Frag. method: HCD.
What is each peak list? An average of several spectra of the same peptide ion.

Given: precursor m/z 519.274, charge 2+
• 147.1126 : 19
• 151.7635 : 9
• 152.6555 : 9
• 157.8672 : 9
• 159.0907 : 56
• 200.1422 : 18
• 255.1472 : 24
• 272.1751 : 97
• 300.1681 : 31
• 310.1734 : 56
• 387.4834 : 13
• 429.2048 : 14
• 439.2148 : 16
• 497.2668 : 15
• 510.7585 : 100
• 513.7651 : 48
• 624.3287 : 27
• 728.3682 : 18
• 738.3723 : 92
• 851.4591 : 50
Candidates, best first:
- WLNGKEYK - very high, 99%
Formula: C49H72N12O13; Intensity explained: 80%; Bonds covered: 6 of 7; Stretches of unproven order: G4-K5
Peaks accounted for:
mz,ion
147.1126,y1
159.0907,immonium W
272.1751,a2
300.1681,b2
310.1734,y2
429.2048,int NGKE
439.2148,y3
510.7585,p-NH3 2+
624.3287,y5
728.3682,b6
738.3723,y6
851.4591,y7